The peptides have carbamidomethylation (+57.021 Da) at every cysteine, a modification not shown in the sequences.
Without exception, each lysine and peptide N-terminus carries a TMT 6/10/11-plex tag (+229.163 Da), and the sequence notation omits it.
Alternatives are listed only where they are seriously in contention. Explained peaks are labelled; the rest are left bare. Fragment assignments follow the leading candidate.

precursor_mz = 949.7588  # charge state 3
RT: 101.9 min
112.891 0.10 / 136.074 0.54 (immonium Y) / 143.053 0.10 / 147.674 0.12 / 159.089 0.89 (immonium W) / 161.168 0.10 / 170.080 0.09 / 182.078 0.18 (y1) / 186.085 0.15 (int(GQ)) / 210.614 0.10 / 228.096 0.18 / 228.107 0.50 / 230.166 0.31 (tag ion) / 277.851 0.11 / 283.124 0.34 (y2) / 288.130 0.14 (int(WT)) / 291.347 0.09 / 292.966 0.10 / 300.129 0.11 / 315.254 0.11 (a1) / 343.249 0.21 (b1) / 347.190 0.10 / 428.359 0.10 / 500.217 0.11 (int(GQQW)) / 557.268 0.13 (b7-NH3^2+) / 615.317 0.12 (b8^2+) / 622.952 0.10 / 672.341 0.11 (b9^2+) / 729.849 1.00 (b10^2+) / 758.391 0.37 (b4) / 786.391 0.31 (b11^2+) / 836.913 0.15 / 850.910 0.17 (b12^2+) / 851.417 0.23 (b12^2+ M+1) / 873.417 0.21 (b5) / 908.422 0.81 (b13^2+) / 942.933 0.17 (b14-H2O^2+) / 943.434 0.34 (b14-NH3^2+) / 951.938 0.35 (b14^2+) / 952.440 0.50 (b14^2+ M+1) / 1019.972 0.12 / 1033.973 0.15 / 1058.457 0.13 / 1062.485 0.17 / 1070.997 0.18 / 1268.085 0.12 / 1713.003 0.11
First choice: LNWDDRTVNDLEDSYGQQWTY
How sure: 99%
Other candidates: none
Modifications: only the fixed ones
Monoisotopic mass: 2846.2987 Da
Share of listed intensity explained: 71%
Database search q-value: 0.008
Protein: Sodium/potassium-transporting ATPase subunit alpha-3 (Atp1a3, Q6PIC6)
Location: 878-898
Species: Mus musculus
Stretches of unproven order: N2-D4, R6-V8, Y15-W19

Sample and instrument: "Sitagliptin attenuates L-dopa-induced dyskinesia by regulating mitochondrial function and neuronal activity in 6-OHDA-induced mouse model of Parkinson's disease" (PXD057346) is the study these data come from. The sample was obtained from Mus musculus. Sample conditions: run type: fraction series; material: striatum; mixed conditions: vehicle + L-dopa and sitagliptin + L-dopa; fraction: fraction 11. Protein digestion was performed with trypsin. Instrument = Orbitrap Exploris 240; fragmentation = HCD.